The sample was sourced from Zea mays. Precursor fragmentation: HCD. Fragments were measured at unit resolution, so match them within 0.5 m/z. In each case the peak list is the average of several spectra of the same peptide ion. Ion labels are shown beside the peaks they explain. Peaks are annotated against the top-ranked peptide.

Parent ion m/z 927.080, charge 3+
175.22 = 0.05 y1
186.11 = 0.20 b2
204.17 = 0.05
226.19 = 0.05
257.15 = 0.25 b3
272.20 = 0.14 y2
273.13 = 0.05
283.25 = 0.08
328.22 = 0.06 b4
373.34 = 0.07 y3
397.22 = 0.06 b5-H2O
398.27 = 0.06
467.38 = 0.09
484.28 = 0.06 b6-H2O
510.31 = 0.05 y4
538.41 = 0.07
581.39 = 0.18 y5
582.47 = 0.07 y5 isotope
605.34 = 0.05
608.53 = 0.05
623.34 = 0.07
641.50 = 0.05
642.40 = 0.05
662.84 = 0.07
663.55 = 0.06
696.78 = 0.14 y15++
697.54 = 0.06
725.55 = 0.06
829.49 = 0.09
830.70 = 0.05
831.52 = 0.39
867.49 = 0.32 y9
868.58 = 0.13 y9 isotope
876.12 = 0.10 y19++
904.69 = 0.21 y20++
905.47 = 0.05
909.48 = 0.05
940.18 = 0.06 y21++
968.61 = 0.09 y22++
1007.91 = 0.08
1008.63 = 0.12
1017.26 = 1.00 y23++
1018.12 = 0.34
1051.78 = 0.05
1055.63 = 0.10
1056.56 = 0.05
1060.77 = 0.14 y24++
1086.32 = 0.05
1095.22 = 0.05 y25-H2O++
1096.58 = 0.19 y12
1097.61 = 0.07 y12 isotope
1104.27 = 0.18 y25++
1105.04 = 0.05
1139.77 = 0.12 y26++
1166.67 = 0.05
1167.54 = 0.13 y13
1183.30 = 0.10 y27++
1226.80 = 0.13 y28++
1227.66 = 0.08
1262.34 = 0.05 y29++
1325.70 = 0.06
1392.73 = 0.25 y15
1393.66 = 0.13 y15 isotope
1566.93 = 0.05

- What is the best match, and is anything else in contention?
  ANAASSASSPGAGPSSSPQAGGDGGGDAHTPR
Assignment confidence: very strong, 99%

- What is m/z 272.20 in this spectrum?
  Peak m/z 272.20 -> y2: the last 2 residues (PR), charge 1+.

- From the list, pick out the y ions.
  y1, y2, y3, y4, y5, y9, y12, y13, y15, y19, y20, y21, y22, y23, y24, y25, y26, y27, y28 and y29.

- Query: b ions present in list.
  b2, b3 and b4.